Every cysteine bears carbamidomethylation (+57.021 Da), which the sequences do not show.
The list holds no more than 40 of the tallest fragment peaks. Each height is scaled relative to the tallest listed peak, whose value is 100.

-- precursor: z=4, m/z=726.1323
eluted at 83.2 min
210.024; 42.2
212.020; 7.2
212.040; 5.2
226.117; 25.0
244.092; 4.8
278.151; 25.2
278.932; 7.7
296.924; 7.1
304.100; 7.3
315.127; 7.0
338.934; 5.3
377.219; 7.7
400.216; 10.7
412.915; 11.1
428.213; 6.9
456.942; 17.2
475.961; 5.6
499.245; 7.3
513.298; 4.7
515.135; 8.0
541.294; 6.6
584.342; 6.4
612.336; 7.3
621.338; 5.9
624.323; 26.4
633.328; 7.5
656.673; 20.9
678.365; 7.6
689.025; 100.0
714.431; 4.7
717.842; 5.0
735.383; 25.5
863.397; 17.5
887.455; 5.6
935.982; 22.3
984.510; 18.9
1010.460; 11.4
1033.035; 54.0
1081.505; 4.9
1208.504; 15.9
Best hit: GAEGILAPQPPPPQQHQERPGAAAIGSAR
Probability: 90%
Not ruled out: none in contention
PTMs: none
Elemental formula: C125H201N41O39
Share of listed intensity explained: 54%
Bonds covered: 8 of 28
From protein: Ataxin-2-like protein (ATXN2L, Q8WWM7)
Taxon: Homo sapiens
Measured neutral mass: 2900.500 Da
Residues the ladder does not order: G1-G4, P8-Q9, P13-R29
Labelled peaks:
- y17++, 887.455
- y18++, 935.982
- y18+++, 624.323
- y19++, 984.510
- y19+++, 656.673
- y20++, 1033.035
- y20+++, 689.025
- b4, 315.127
- b5, 428.213
- b6, 541.294
- b7, 612.336
- a5, 400.216
- a6, 513.298
- a7, 584.342
- PQ internal, 226.117

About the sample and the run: Species listed for the study: Homo sapiens and Mus musculus. enzyme=trypsin. Data acquired on Q Exactive.